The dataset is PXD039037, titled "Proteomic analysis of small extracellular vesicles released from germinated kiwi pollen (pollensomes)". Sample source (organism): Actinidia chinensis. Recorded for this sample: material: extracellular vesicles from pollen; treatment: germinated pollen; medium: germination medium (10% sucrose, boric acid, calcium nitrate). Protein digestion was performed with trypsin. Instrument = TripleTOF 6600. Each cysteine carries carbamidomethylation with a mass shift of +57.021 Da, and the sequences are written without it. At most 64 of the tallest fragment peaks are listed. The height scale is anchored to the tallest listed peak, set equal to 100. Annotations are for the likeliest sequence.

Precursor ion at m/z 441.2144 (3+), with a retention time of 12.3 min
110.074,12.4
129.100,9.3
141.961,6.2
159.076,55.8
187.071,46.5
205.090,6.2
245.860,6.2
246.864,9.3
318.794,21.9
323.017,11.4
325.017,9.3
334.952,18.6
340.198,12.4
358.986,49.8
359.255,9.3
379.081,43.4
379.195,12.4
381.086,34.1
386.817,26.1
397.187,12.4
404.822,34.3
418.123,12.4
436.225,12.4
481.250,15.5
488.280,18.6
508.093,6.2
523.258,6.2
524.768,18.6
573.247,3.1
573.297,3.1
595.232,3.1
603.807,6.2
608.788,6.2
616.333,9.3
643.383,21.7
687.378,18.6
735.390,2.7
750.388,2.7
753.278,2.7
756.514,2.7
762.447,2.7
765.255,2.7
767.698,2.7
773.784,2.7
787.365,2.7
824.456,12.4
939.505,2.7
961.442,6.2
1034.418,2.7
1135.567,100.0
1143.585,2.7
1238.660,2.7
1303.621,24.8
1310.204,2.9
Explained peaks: 110.074: immonium H, 159.076: a2, 187.071: b2, 481.250: y8^2+, 488.280: y4, 524.768: y9^2+, 603.807: y11^2+, 616.333: y5, 687.378: y6, 1034.418: b10, 1135.567: y10
Top candidate: DASSHHAQEALR (prob. 99%)
Formula: C53H84N20O20
Calculated mass: 1320.6171 Da
Error: +3.2 ppm
Explained intensity: 39%
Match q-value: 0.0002
Protein: 60S ribosomal protein L10 (CEY00_Acc09055, A0A2R6R9E5)
Protein positions: 138-149
Taxon: Actinidia chinensis
Observed mass: 1320.621 Da
Order not fixed by the main ion series: E9-A10, L11-R12